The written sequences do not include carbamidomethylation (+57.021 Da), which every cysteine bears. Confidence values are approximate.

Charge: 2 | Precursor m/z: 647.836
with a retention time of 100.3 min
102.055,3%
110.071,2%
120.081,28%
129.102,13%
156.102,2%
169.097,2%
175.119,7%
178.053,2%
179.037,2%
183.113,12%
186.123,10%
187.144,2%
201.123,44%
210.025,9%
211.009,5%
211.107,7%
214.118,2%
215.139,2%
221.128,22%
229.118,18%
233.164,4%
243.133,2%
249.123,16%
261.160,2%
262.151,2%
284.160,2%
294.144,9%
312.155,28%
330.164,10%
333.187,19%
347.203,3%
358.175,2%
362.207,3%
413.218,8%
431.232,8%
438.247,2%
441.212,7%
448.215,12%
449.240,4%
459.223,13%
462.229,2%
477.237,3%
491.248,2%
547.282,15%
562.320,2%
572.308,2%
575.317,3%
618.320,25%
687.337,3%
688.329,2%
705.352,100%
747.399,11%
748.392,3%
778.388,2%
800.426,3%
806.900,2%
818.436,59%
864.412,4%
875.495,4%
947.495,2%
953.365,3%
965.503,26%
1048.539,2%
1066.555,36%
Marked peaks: a1 at 102.055 | immonium F at 120.081 | y1 at 175.119 | a2 at 201.123 | b2-18 at 211.107 | internal-TF-28 at 221.128 | b2 at 229.118 | internal-FL-28 at 233.164 | internal-TF at 249.123 | internal-FL at 261.160 | y2 at 262.151 | b3-18 at 312.155 | b3 at 330.164 | y3 at 333.187 | internal-TFL at 362.207 | y4 at 448.215 | a4 at 449.240 | b4-18 at 459.223 | b4 at 477.237 | y5 at 547.282 | b5-18 at 572.308 | y6 at 618.320 | y7-18 at 687.337 | y7-17 at 688.329 | y7 at 705.352 | b7 at 748.392 | y8-18 at 800.426 | y8 at 818.436 | y9-18 at 947.495 | y9 at 965.503 | y10-18 at 1048.539 | y10 at 1066.555
Rank 1: EVTFLSAVDASR (99%)
Modifications: none
Chemical formula: C56H91N15O20
Explained intensity: 79%
Bond coverage: 10 of 11
Protein's organism: Pseudomonas aeruginosa
Order not shown by the fragments: E1-V2
Probably mixed in: NVDGHDADEIKTAIDTAR (3+, m/z 647.65): b2 at 214.118 | y3 at 347.203 | y4 at 462.229 | y5 at 575.317 | y7 at 747.399 | y8 at 875.495 | b9 at 953.365

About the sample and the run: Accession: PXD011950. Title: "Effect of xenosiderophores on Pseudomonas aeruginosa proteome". The origin of the sample is Pseudomonas aeruginosa PAO1. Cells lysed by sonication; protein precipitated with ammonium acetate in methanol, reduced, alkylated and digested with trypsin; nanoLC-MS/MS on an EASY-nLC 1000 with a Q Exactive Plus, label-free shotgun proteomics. Recorded for this sample: strain: PAO1; material: cell lysate; medium: iron-starvation medium. Protein digestion was performed with trypsin.